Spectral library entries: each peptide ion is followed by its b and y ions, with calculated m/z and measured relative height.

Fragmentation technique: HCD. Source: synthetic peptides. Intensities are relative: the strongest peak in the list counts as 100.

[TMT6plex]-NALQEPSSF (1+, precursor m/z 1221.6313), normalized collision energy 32
253.118 2.0 y2; 340.150 1.0 y3; 344.213 18.0 b1; 415.250 42.0 b2; 437.203 10.0 y4; 528.334 51.0 b3; 656.393 77.0 b4; 785.435 100.0 b5;
882.488 5.0 b6; 969.520 6.0 b7; 1056.552 6.0 b8

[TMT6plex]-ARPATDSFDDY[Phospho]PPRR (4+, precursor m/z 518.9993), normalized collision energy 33
175.119 17.0 y1; 214.640 5.0 y3^2; 229.158 4.0 b2^2; 263.166 100.0 y4^2; 331.220 2.0 y2; 384.681 53.0 y5^2; 421.240 29.0 b6^2; 428.273 10.0 y3;
442.195 17.0 y6^2; 457.308 2.0 b2; 464.756 10.0 b7^2; 499.708 3.0 y7^2; 525.326 8.0 y4; 538.290 6.0 b8^2; 539.563 1.0 y13^3; 573.242 3.0 y8^2;
595.804 34.0 b9^2; 616.758 11.0 y9^2; 633.626 11.0 b14^3; 653.317 87.0 b10^2; 674.272 2.0 y10^2; 724.796 3.0 y11^2; 774.832 29.0 b11^2; 998.409 2.0 y7

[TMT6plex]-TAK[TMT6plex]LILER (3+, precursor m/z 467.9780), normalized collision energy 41
175.119 100.0 y1; 304.162 8.0 y2; 331.218 14.0 b1; 380.260 48.0 b3^2; 402.255 8.0 b2; 417.246 10.0 y3; 436.802 82.0 b4^2; 493.344 56.0 b5^2;
500.839 3.0 y6^2; 530.330 17.0 y4; 536.358 13.0 y7^2; 549.886 17.0 b6^2; 614.407 19.0 b7^2; 643.414 18.0 y5; 759.513 3.0 b3

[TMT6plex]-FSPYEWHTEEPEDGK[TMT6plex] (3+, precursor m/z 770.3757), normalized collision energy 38
376.276 18.0 y1; 377.239 16.0 b1; 387.713 4.0 y5^2; 433.297 73.0 y2; 464.271 34.0 b2; 548.324 22.0 y3; 588.787 13.0 b7^2; 635.809 4.0 y9^2;
639.311 15.0 b8^2; 677.367 12.0 y4; 703.833 5.0 b9^2; 724.387 22.0 b4; 768.354 7.0 b10^2; 774.419 83.0 y5; 853.429 100.0 b5; 903.462 15.0 y6;
1032.505 12.0 y7; 1039.509 45.0 b6; 1133.552 13.0 y8

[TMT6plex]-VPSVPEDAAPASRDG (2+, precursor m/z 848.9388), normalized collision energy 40
329.239 100.0 b1; 347.167 4.0 y3; 426.291 4.0 b2; 434.199 4.0 y4; 505.237 2.0 y5; 513.323 20.0 b3; 543.247 2.0 y11^2; 602.289 19.0 y6;
612.392 16.0 b4; 673.326 9.0 y7; 744.363 75.0 y8; 859.390 11.0 y9; 953.514 4.0 b7; 988.433 2.0 y10; 1024.551 2.0 b8; 1085.486 24.0 y11;
1095.588 1.0 b9; 1184.554 2.0 y12; 1271.586 3.0 y13; 1368.639 33.0 y14

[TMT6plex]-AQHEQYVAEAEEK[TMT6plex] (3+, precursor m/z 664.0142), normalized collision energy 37
283.666 13.0 b3^2; 301.207 2.0 b1; 348.187 31.0 b4^2; 376.276 16.0 y1; 412.217 100.0 b5^2; 429.266 13.0 b2; 493.748 45.0 b6^2; 505.318 17.0 y2;
543.282 10.0 b7^2; 566.325 14.0 b3; 578.801 5.0 b8^2; 634.361 16.0 y3; 643.322 2.0 b9^2; 695.367 18.0 b4; 705.398 22.0 y4; 823.426 7.0 b5;
834.441 14.0 y5; 905.478 26.0 y6; 986.489 4.0 b6; 1004.546 7.0 y7; 1085.558 2.0 b7; 1167.609 2.0 y8

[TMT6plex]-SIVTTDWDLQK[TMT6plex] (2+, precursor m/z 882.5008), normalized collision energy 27
317.202 35.0 b1; 376.276 55.0 y1; 430.286 60.0 b2; 504.334 27.0 y2; 529.355 72.0 b3; 617.418 100.0 y3; 630.402 27.0 b4; 724.403 1.0 y10^2;
731.450 15.0 b5; 732.445 18.0 y4; 846.477 81.0 b6; 918.525 60.0 y5; 1032.556 5.0 b7; 1033.552 13.0 y6; 1134.599 12.0 y7; 1147.583 35.0 b8;
1235.647 25.0 y8; 1260.667 6.0 b9; 1334.715 15.0 y9; 1388.726 7.0 b10; 1447.799 5.0 y10

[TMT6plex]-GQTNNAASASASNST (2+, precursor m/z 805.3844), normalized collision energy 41
120.066 3.9 y1; 207.098 6.5 y2; 287.192 3.9 b1; 415.250 32.5 b2; 516.298 19.5 b3; 630.341 41.6 b4; 744.384 100.0 b5; 815.421 98.7 b6;
886.458 80.5 b7; 973.490 45.5 b8; 1044.527 22.1 b9; 1131.559 23.4 b10

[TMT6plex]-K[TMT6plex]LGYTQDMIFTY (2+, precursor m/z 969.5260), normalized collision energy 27
182.081 2.0 y1; 283.129 6.0 y2; 430.197 3.0 y3; 575.355 3.0 b6^2; 587.428 2.0 b1; 632.869 44.0 b7^2; 698.389 65.0 b8^2; 700.512 1.0 b2;
754.931 100.0 b9^2; 828.465 57.0 b10^2; 878.989 30.0 b11^2; 920.597 2.0 b4; 1021.645 1.0 b5; 1149.703 2.0 b6; 1264.730 3.0 b7; 1395.771 4.0 b8;
1508.855 4.0 b9

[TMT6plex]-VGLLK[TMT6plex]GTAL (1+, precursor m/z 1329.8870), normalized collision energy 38
329.239 27.0 b1; 386.260 52.0 b2; 499.344 100.0 b3; 612.428 59.0 b4; 718.466 44.0 y5; 831.550 26.0 y6; 944.634 5.0 y7; 969.686 60.0 b5;
1001.656 37.0 y8; 1026.708 29.0 b6; 1127.755 23.0 b7; 1198.792 16.0 b8

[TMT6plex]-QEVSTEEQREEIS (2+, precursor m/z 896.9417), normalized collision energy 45
106.050 2.0 y1; 358.229 77.0 b1; 487.271 100.0 b2; 586.340 43.0 b3; 633.320 7.0 y5; 673.372 27.0 b4; 761.379 17.0 y6; 774.419 23.0 b5;
787.878 4.0 b11^2; 890.421 9.0 y7; 903.462 26.0 b6; 1032.505 13.0 b7; 1120.512 3.0 y9; 1160.563 5.0 b8; 1306.612 5.0 y11

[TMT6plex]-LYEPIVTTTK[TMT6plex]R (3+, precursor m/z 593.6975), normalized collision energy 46
175.119 32.0 y1; 266.692 1.0 y2^2; 317.216 1.0 y3^2; 343.254 47.0 b1; 367.740 1.0 y4^2; 418.264 2.0 y5^2; 467.798 3.0 y6^2; 506.318 46.0 b2;
524.340 2.0 y7^2; 532.377 3.0 y2; 572.866 14.0 y8^2; 633.424 4.0 y3; 635.360 100.0 b3; 637.388 5.0 y9^2; 718.919 2.0 y10^2; 732.413 16.0 b4;
734.472 7.0 y4; 835.520 14.0 y5; 845.497 16.0 b5; 934.588 14.0 y6; 944.565 6.0 b6; 1047.672 5.0 y7; 1144.725 17.0 y8; 1273.768 3.0 y9;
1436.831 1.0 y10